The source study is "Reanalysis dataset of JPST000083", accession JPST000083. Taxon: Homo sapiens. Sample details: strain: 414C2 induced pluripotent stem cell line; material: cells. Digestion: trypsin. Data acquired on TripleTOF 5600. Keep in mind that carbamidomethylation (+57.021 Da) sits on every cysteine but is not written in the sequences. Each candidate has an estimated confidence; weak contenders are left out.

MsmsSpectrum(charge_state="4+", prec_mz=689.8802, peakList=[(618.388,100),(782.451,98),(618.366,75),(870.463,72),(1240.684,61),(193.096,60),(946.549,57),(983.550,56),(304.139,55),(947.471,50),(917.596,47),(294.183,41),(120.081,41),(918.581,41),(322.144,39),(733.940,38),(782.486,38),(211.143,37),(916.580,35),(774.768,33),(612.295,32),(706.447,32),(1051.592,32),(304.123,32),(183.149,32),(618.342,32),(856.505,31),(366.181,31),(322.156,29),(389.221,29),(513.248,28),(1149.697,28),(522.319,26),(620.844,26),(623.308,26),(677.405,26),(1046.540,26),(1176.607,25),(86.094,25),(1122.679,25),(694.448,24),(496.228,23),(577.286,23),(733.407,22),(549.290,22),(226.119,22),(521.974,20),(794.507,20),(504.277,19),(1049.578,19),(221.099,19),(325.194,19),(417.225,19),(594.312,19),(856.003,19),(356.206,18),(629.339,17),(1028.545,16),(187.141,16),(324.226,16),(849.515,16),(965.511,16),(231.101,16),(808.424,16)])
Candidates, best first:
* GYTLPQGTEVFPLLGSILHDPNIFK 0.90
Modifications: none
Calculated monoisotopic mass: 2755.4585 Da
Precursor mass error: +12.0 ppm
Intensity explained: 47%
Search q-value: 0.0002
Precursor neutral mass: 2755.492 Da
Residues the ladder does not order: G1-Y2, P5-E9, G15-I17, P21-I23, F24-K25
What each peak is: 86.09: immonium L/I, 120.08: immonium F, 193.10: a2, 221.10: b2, 294.18: y2, 304.12: b3-H2O, 322.14: b3, 325.19: PNI internal, 366.18: LHD internal, 417.23: b4-H2O, 504.28: y4-NH3, 521.97: y14(3+), 618.37: y5, 620.84: y11(2+), 733.41: y6, 733.94: y13(2+), 774.77: y21(3+), 782.45: y14(2+), 856.00: y15(2+), 856.51: y15(2+)+i, 870.46: y7, 947.47: b9, 965.51: y8-H2O, 983.55: y8, 1046.54: b10, 1240.68: y11